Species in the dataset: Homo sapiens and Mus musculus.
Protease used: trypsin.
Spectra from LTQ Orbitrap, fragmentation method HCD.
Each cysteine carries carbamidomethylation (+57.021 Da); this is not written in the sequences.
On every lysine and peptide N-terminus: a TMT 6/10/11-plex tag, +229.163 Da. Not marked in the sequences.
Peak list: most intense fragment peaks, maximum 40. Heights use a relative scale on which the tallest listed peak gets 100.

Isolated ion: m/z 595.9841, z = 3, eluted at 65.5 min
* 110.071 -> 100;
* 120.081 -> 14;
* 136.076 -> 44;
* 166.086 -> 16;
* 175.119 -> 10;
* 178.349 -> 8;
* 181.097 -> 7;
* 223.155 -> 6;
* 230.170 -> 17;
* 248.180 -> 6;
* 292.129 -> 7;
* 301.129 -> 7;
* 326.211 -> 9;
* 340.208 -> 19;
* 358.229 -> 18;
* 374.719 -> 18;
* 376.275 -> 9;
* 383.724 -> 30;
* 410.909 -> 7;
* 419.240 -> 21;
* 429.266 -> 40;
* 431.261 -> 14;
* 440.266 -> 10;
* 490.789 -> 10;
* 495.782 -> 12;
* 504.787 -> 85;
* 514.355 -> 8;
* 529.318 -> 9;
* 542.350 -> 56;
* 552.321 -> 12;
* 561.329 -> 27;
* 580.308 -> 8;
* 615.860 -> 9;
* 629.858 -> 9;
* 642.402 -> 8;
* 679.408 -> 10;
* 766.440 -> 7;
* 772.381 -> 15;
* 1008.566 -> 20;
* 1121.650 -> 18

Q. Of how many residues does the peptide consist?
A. A total of 13 residues.

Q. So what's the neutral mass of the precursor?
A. M = (m/z − 1.00728) × 3 = 1784.930 Da.

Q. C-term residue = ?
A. Phenylalanine [F].

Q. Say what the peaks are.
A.
- y1, 166.086
- b1, 358.229
- b2, 429.266
- b3, 542.350
- b4, 679.408
- b4++, 340.208
- b5, 766.440
- b5++, 383.724
- b6++, 440.266
- b7, 1008.566
- b7++, 504.787
- b8, 1121.650
- b8++, 561.329
- b9++, 629.858
- b5-H2O++, 374.719
- b6-H2O++, 431.261
- b7-H2O++, 495.782
- b8-H2O++, 552.321
- a3, 514.355
- internal YQ, 292.129
- internal HY, 301.129
- imm H, 110.071
- imm F, 120.081
- imm Y, 136.076
- whole tag, 230.170

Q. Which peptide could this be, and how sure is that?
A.
1. QALHSLELHYQAF (99%)